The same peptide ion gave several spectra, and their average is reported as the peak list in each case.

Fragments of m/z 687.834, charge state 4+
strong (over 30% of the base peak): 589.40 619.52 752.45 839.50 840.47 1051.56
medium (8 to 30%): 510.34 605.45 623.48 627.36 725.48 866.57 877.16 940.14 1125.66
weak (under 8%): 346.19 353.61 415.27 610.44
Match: RHTDLTDPDWLDASFLLYDETPK
Assignment confidence: 90%
Molecular formula: C124H182N30O41; Theoretical neutral mass: 2747.3079 Da; Backbone bonds with an ion: 8 of 22; Order taken from the database: R1-D4, T6-D7, P8-D9, L11-S14, F15-L17, D19-K23
Ion assignments:
b(4): 510.34
y(5): 589.40
b(5)-H2O: 605.45
b(10)-H2O^2: 610.44
b(10)^2: 619.52
b(5): 623.48
y(6): 752.45
b(7): 839.50
b(7) M+1: 840.47
b(15)-H2O^2: 877.16
b(9): 1051.56
y(9): 1125.66

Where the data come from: Organism: Zea mays. The peptide ions were fragmented by HCD. Fragments were measured at unit resolution, so match them within 0.5 m/z.